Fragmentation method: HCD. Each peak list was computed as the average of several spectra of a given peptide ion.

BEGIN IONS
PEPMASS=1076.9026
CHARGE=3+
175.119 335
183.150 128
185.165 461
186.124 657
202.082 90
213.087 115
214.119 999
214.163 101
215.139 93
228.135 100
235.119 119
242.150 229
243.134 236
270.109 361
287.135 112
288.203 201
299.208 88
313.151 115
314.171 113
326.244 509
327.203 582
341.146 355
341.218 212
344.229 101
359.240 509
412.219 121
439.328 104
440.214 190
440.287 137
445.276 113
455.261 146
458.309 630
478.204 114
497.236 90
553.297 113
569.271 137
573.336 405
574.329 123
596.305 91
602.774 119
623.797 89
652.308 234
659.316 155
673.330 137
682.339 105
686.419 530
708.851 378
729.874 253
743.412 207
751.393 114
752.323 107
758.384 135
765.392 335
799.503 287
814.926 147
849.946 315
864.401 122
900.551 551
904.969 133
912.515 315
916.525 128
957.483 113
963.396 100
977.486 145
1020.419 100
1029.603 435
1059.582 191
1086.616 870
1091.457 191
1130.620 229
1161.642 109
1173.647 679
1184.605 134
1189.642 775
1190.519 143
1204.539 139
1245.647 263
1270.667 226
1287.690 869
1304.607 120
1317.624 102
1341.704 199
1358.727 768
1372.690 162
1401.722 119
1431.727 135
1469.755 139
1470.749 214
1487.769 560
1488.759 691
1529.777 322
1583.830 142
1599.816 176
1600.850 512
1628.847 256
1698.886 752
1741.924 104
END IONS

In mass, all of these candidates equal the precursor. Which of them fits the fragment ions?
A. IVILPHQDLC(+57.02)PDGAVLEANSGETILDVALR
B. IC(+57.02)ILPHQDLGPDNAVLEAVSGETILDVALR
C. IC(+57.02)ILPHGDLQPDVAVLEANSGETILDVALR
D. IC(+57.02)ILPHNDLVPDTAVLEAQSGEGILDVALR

A, peptide IVILPHQDLC(+57.02)PDGAVLEANSGETILDVALR. Looking at matched b and y ions, we get 26 for A, 12 for B, 21 for C and 8 for D.

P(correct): 0.99
Fragment matches:
175.119 y1
288.203 y2
359.240 y3
458.309 y4
573.336 y5
686.419 y6
799.503 y7
900.551 y8
1086.616 y10
1173.647 y11
1287.690 y12
1358.727 y13
1487.769 y14
1600.850 y15
326.244 b3
439.328 b4
916.525 b8
1029.603 b9
1189.642 b10
1401.722 b12
729.874 b13(2+)
1529.777 b14
765.392 b14(2+)
1628.847 b15
814.926 b15(2+)
1741.924 b16
1270.667 y12-17
1341.704 y13-17
1469.755 y14-18
1470.749 y14-17
1583.830 y15-17
185.165 a2
1161.642 a10
202.082 NS internal
213.087 PD internal
215.139 TI internal
228.135 GAV internal
235.119 PH internal
243.134 LE internal
270.109 PDG internal
314.171 LEA internal
341.146 PDGA internal
341.218 GAVL internal
440.214 PDGAV internal
478.204 PHQD internal
553.297 PDGAVL internal
574.329 y5 iso1
1488.759 y14 iso1